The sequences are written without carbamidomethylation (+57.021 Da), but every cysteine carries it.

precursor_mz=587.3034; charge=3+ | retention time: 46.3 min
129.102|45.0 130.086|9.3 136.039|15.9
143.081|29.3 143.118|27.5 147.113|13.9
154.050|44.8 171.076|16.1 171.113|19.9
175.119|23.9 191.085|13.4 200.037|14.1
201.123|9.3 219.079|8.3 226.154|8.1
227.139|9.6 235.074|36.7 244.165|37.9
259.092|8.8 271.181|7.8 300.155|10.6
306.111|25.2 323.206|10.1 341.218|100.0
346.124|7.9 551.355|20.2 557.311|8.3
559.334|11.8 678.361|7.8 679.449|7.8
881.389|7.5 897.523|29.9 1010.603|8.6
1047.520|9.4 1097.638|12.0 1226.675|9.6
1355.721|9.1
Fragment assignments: 147.113: y1 +K | 244.165: y2 +P | 341.218: y3 +P | 171.113: y3^2 | 551.355: y5 +PL | 679.449: y6 +K | 897.523: y8 +SM | 1010.603: y9 +I | 1097.638: y10 +S | 1226.675: y11 +E | 1355.721: y12 +E | 678.361: y12^2 | 235.074: b2 +SM(+15.99) | 306.111: b3 +A | 129.102: y1-H2O | 130.086: y1-NH3 | 226.154: y2-H2O | 227.139: y2-NH3 | 323.206: y3-H2O | 171.076: b2-CH4SO | 191.085: int M(+15.99)A-CO | 201.123: int SI | 219.079: int M(+15.99)A | 259.092: int EE | 300.155: int AVE | 346.124: int EES
Shortlist:
1) SM(+15.99)AVEESISMKPLPPK - 99%
Molecular formula: C76H130N18O25S2
Calculated mass: 1758.8896 Da
Precursor error: -0.7 ppm
Intensity explained: 71%
Taxon: Homo sapiens
Measured neutral mass: 1758.888 Da

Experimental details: Biological source: Homo sapiens. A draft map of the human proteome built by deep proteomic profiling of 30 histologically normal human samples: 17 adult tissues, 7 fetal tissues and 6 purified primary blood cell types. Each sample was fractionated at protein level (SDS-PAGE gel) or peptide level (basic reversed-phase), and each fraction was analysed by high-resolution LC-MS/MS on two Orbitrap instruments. The sample: clinical group: histologically normal; time: adult; material: ovary; extract: SDS-PAGE gel protein fractionation; method: gel fractionation, LTQ Orbitrap Elite; fraction: 05. The digest was prepared with trypsin. Ion dissociation was performed by HCD.